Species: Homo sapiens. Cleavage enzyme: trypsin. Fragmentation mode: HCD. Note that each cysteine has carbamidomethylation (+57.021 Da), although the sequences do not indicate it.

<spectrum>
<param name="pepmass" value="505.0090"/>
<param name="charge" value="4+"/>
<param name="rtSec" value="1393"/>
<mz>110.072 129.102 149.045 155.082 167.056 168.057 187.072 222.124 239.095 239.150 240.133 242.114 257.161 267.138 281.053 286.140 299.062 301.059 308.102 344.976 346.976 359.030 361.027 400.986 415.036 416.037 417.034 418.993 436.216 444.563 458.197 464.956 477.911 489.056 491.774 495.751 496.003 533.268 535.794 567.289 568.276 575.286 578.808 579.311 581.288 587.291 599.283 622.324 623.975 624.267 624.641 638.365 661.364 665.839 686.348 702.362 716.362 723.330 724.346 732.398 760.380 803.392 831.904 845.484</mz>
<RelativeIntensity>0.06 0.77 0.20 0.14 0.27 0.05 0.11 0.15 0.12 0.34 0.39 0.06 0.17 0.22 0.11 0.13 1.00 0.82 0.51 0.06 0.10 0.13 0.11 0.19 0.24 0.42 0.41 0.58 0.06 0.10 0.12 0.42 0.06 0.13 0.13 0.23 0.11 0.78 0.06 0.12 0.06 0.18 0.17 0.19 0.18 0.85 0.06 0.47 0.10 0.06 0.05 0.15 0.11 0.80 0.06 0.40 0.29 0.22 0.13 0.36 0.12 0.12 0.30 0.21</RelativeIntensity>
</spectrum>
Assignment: KQPGSSTSSSSHLAKPSSSR with an M+1 precursor (fairly high)
Monoisotopic mass: 2015.0032 Da
Bonds covered: 13 of 19
From protein: ORC ubiquitin ligase 1 (OBI1, Q5W0B1)
Residues: 300-319
Organism: Homo sapiens
Observed mass: 2016.007 Da (M+1 peak)
Residues whose order the peaks leave open: K1-Q2, S17-R20
Marked peaks:
- 436.22: y4
- 533.27: y5
- 267.14: y5^2
- 661.36: y6
- 732.40: y7
- 845.48: y8
- 491.77: y9^2
- 578.81: y11^2
- 622.32: y12^2
- 665.84: y13^2
- 716.36: y14^2
- 477.91: y14^3
- 803.39: y16^2
- 831.90: y17^2
- 587.29: y18^3
- 257.16: b2
- 686.35: b7
- 239.15: b2-H2O
- 240.13: b2-NH3
- 567.29: b6-H2O
- 568.28: b6-NH3
- 242.11: internal PGS
- 110.07: Imm-H
- 579.31: y11^2 iso1